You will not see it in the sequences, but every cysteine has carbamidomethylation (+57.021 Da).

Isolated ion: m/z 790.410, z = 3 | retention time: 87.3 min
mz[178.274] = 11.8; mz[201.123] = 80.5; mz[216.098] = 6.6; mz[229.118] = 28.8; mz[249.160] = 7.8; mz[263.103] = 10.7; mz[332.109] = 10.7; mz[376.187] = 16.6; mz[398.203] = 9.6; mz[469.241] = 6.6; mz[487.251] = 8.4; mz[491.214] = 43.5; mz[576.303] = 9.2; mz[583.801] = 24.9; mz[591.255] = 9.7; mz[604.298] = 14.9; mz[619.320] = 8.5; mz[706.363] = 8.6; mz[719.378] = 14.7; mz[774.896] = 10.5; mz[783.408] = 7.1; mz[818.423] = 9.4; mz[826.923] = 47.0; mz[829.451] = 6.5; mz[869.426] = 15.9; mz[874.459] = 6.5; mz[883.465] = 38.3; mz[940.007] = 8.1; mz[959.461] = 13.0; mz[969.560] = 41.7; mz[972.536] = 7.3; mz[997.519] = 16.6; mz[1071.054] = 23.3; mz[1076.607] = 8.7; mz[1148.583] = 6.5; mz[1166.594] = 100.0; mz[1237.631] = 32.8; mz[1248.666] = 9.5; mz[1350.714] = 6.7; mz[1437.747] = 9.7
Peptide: DIFDILSQSLAPSIYGHDHIK
Estimated probability: 99%
Monoisotopic mass: 2368.2063 Da; Explained intensity: 79%; Species: Saccharomyces cerevisiae; Order taken from the database: D1-I2, P12-I14, G16-K21
Identified fragments: 201.12 -> a2 | 216.10 -> SQ internal | 229.12 -> b2 | 263.10 -> FD internal | 376.19 -> b3 | 491.21 -> b4 | 576.30 -> a5 | 583.80 -> y10^2 | 604.30 -> b5 | 619.32 -> y11^2 | 706.36 -> y6 | 719.38 -> y13^2 | 774.90 -> y14-17^2 | 783.41 -> y14^2 | 826.92 -> y15^2 | 869.43 -> y7 | 874.46 -> y16-18^2 | 883.47 -> y16^2 | 940.01 -> y17^2 | 997.52 -> y18^2 | 1071.05 -> y19^2 | 1148.58 -> y10-18 | 1166.59 -> y10 | 1237.63 -> y11 | 1350.71 -> y12 | 1437.75 -> y13

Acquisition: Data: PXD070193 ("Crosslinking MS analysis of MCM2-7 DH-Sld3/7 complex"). The sample is from Saccharomyces cerevisiae. The sample: run type: fraction series; material: purified MCM2-7 double hexamer-Sld3/Sld7 protein complex; treatment: BS3 crosslinking; dose: 5 mM BS3; extract: tryptic peptides, size exclusion enriched crosslinked peptides; fraction: SEC fraction 8. Proteins were digested with trypsin. Instrument for these spectra: Orbitrap Fusion Lumos.